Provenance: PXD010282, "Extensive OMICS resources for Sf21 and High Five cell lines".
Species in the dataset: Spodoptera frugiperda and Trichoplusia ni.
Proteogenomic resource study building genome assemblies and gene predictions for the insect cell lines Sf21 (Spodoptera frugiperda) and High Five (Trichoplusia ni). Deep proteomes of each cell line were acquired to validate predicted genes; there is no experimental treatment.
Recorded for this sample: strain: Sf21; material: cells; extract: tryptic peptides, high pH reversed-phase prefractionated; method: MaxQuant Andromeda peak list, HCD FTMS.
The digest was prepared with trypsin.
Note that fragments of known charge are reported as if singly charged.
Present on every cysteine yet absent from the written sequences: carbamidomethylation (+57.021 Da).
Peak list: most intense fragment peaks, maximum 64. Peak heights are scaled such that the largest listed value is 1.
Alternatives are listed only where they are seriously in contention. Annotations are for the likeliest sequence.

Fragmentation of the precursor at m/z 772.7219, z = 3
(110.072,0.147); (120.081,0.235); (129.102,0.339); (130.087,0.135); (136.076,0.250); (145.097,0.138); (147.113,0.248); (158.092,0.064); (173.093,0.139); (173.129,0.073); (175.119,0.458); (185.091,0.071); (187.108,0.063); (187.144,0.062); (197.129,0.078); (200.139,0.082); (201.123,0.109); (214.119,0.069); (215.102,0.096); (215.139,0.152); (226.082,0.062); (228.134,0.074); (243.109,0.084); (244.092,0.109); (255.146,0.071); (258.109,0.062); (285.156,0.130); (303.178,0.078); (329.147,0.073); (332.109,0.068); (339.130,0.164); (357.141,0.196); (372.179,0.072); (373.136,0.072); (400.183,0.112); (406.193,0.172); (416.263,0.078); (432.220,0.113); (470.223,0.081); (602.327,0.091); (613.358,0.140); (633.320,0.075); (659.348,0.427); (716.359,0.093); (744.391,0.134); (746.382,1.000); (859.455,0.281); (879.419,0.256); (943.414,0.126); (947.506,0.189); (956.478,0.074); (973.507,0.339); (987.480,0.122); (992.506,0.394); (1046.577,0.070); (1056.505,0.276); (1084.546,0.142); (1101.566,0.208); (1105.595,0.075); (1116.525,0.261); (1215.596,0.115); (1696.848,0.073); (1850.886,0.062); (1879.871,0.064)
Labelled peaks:
y1 +R 175.119
y2 +Q 303.178
y3 +L 416.263
y5 +GE 602.327
y6 +G 659.348
y7 +S 746.382
y9 +NL 973.507
y10 +Q 1101.566
b5 613.358
b6 +M 744.391
b8 +DQ 987.480
b9 +E 1116.525
b10 +V 1215.596
y1-NH3 158.092
y9-NH3 956.478
y10-NH3 1084.546
int LS-CO 173.129
int VQ-CO 200.139
int LS 201.123
int VQ 228.134
int QN 243.109
int DQ 244.092
int QE 258.109
int IEE 372.179
int DQE 373.136
Best candidate: KIEEIMDQEVQNLSGGELQR
Probability correct: 99%
Modified residues: none | Intensity explained: 45% | Backbone bonds with an ion: 12 of 19 | Specificity: one end was not made by the enzyme